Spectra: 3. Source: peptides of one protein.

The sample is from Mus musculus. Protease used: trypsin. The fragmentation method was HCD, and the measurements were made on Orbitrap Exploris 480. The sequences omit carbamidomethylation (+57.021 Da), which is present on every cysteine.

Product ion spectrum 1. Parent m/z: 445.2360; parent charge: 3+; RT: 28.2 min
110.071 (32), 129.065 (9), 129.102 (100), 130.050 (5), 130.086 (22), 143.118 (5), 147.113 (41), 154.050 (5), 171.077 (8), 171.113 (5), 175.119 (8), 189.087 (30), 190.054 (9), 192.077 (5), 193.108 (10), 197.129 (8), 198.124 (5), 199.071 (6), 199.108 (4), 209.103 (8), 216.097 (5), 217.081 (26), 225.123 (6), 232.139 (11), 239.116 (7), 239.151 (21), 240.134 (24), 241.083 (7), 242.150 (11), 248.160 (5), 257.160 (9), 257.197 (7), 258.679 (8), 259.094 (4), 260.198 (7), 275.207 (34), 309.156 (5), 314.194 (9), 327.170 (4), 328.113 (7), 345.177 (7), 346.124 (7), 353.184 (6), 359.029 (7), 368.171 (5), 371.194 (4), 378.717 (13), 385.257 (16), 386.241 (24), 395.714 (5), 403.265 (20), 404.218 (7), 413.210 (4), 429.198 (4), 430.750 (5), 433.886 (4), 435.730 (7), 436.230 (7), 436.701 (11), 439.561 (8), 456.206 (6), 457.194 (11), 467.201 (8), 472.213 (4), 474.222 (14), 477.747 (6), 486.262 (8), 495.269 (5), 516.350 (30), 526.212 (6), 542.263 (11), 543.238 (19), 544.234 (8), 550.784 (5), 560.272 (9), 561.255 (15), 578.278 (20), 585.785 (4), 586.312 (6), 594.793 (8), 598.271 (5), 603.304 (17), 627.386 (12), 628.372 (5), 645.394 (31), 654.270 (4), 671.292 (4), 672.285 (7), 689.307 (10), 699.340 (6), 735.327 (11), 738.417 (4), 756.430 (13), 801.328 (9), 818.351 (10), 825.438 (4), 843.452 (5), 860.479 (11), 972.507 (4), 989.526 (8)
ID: KSEESQEIQKK (0.99)
Ion assignments:
  147.113 y1
  275.207 y2
  403.265 y3
  516.350 y4
  258.679 y4++
  645.394 y5
  860.479 y7
  430.750 y7++
  989.526 y8
  495.269 y8++
  603.304 y10++
  345.177 b3
  474.222 b4
  561.255 b5
  689.307 b6
  818.351 b7
  129.102 y1-H2O
  130.086 y1-NH3
  257.197 y2-H2O
  385.257 y3-H2O
  386.241 y3-NH3
  627.386 y5-H2O
  628.372 y5-NH3
  314.194 y5-H2O++
  756.430 y6-NH3
  378.717 y6-NH3++
  843.452 y7-NH3
  972.507 y8-NH3
  486.262 y8-H2O++
  550.784 y9-H2O++
  594.793 y10-NH3++
  198.124 b2-H2O
  199.108 b2-NH3
  327.170 b3-H2O
  456.206 b4-H2O
  457.194 b4-NH3
  543.238 b5-H2O
  544.234 b5-NH3
  671.292 b6-H2O
  672.285 b6-NH3
  801.328 b7-NH3
  585.785 b10-NH3++
  439.561 precursor-NH3+++
  189.087 int. SE-CO
  199.071 int. SE-H2O
  216.097 int. SQ
  217.081 int. SE
  241.083 int. EE-H2O
  242.150 int. IQ
  257.160 int. QK
  259.094 int. EE
  328.113 int. SEE-H2O
  346.124 int. SEE
  353.184 int. QEI-H2O
  371.194 int. QEI

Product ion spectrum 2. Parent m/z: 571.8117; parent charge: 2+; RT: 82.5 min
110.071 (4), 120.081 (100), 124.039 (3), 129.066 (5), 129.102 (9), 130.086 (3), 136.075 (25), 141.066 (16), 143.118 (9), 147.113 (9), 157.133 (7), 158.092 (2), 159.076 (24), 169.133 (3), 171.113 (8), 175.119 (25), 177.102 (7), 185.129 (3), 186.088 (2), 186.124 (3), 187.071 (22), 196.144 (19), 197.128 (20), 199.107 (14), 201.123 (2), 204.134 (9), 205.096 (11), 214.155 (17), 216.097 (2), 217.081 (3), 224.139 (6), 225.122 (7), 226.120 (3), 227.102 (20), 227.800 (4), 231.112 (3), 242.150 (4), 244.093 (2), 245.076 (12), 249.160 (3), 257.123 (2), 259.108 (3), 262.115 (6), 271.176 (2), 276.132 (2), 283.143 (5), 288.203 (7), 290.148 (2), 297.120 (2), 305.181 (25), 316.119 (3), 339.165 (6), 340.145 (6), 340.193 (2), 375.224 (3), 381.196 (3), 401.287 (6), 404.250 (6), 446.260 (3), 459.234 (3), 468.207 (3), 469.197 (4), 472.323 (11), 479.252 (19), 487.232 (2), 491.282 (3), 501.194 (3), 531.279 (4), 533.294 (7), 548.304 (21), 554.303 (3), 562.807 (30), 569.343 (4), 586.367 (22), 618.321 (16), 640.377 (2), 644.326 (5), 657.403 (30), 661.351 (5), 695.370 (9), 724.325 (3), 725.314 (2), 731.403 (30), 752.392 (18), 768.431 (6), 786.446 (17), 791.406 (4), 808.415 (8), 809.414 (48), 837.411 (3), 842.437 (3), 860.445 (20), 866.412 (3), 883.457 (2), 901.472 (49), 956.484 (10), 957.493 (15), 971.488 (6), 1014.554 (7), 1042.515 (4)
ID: QLDEANALLR (0.99)
Ion assignments:
  175.119 y1
  288.203 y2
  401.287 y3
  472.323 y4
  586.367 y5
  657.403 y6
  786.446 y7
  901.472 y8
  1014.554 y9
  242.150 b2
  158.092 y1-NH3
  271.176 y2-NH3
  569.343 y5-NH3
  640.377 y6-NH3
  768.431 y7-H2O
  883.457 y8-H2O
  224.139 b2-H2O
  225.122 b2-NH3
  339.165 b3-H2O
  468.207 b4-H2O
  469.197 b4-NH3
  724.325 b7-H2O
  725.314 b7-NH3
  837.411 b8-H2O
  214.155 a2
  562.807 precursor-H2O++
  257.123 int. ANA

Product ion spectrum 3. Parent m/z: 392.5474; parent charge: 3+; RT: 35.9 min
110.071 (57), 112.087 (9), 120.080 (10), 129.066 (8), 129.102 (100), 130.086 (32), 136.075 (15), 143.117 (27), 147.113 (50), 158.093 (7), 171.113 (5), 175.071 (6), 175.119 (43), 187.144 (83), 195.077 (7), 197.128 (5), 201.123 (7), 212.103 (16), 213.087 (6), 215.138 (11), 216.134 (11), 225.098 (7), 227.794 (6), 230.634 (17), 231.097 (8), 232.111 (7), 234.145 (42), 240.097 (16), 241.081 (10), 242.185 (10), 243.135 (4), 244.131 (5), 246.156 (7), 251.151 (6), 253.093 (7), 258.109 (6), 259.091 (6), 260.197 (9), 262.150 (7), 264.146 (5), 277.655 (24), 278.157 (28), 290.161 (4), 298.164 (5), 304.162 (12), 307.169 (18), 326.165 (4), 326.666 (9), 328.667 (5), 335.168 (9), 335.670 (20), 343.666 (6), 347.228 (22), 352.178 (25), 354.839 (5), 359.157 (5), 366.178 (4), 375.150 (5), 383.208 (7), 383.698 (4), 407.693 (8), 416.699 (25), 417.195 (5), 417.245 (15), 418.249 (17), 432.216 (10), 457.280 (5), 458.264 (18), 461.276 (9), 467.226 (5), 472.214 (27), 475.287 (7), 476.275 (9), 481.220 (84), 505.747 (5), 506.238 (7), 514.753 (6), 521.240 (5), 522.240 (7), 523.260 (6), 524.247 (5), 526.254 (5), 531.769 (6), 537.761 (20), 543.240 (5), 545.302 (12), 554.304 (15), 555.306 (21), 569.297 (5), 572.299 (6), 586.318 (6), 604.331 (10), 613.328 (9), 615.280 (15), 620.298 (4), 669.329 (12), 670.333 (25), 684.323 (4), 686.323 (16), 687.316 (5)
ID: LKDSQEQLSK (0.99)
Ion assignments:
  147.113 y1
  234.145 y2
  347.228 y3
  475.287 y4
  604.331 y5
  531.769 y9++
  242.185 b2
  572.299 b5
  129.102 y1-H2O
  130.086 y1-NH3
  216.134 y2-H2O
  457.280 y4-H2O
  458.264 y4-NH3
  586.318 y5-H2O
  523.260 y9-NH3++
  554.304 b5-H2O
  277.655 b5-H2O++
  684.323 b6-NH3

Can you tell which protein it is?
Rho-associated protein kinase 2 (Rock2, P70336).

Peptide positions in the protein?
KSEESQEIQKK (438-448), QLDEANALLR (563-572), LKDSQEQLSK (996-1005).

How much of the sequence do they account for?
2% of the protein: 31 of 1388 residues.